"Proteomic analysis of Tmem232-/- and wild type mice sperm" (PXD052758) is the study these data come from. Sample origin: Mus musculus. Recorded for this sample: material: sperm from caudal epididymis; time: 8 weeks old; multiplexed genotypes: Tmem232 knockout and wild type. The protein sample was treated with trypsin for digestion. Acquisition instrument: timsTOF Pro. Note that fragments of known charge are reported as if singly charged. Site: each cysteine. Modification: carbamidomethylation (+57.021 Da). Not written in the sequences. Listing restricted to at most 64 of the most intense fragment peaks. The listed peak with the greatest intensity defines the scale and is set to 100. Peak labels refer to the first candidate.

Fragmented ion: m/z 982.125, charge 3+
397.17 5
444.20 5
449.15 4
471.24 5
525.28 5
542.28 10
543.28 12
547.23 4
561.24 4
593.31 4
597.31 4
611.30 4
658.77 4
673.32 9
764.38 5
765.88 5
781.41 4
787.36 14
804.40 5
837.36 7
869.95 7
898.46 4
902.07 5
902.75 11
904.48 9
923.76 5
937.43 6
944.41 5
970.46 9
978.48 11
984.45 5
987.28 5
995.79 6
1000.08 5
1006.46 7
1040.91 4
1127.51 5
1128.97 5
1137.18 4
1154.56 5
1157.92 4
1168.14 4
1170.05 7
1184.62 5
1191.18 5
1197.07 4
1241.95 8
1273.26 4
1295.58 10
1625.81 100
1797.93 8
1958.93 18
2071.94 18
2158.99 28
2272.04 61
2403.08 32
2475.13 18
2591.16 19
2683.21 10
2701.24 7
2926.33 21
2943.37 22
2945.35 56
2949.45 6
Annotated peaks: y8 (837.36), y15 (1625.81), y16++ (869.95), y17++ (898.46), y18++ (978.48), y21 (2272.04), y22 (2403.08), b4 (471.24), b5 (542.28), b6 (673.32), b7 (787.36), y15-H2O++ (804.40), y21-H2O++ (1127.51)
Peptide: EILDAMNSDCGIPLTHLQVDGGM[Oxidation]TANR
Reliability: 90%
Other contenders: -
Modified residues: oxidation on M23; Chemical formula: C120H198N36O44S3; Intensity explained: 38%; Backbone bonds with an ion: 9 of 26; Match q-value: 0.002; Organism: Mus musculus; Measured neutral mass: 2943.353 Da; Stretches of unproven order: E1-D4, S8-D9, P13-V19, D20-R27